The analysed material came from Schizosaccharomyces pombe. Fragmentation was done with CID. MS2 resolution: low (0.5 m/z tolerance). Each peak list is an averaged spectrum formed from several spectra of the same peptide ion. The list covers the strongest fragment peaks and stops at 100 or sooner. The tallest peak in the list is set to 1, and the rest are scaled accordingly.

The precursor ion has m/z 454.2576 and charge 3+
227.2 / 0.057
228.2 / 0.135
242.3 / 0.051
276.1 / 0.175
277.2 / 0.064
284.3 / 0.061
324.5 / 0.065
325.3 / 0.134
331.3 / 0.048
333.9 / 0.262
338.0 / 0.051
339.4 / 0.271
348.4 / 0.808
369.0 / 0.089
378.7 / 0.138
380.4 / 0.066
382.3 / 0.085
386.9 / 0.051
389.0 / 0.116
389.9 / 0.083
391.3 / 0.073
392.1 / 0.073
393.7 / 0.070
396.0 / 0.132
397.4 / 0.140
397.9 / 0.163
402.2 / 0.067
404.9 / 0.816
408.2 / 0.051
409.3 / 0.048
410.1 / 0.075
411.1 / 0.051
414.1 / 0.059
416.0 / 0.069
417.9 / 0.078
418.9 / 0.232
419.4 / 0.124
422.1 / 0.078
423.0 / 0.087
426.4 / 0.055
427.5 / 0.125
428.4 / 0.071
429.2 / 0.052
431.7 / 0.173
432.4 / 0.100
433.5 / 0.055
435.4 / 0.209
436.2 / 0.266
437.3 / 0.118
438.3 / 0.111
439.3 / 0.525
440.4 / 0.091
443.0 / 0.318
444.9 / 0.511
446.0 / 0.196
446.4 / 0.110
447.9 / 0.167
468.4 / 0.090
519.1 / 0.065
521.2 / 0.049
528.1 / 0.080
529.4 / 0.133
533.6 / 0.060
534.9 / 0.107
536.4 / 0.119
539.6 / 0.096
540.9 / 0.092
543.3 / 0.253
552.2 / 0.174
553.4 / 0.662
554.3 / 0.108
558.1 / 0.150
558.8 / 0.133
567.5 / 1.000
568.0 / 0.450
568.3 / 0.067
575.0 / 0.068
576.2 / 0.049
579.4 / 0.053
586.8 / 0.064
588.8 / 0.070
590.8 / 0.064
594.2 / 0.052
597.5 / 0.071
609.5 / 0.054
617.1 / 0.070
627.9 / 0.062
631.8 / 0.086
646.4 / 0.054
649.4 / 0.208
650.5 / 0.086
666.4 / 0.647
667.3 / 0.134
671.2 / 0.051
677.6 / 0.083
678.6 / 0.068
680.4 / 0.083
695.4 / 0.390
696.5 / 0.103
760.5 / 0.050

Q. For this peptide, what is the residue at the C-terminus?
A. That is arginine (R).

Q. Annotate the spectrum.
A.
228.2 b2
276.1 y2
325.3 b3
333.9 y5++
348.4 b6++
397.9 y6++
404.9 b7++
439.3 y3
440.4 y3 isotope
543.3 b9++
553.4 y4
554.3 y4 isotope
567.5 y9++ or b5
666.4 y5
667.3 y5 isotope
695.4 b6
696.5 b6 isotope

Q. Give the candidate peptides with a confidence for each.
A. KVPELQLNYTR 0.99

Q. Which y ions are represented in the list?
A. y2, y3, y4, y5 and y6.

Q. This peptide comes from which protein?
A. Presequence protease, mitochondrial (cym1, O42908), residues 43 to 53.

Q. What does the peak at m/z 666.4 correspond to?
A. The ion y5 accounts for m/z 666.4: the last 5 residues (LNYTR), charge 1+.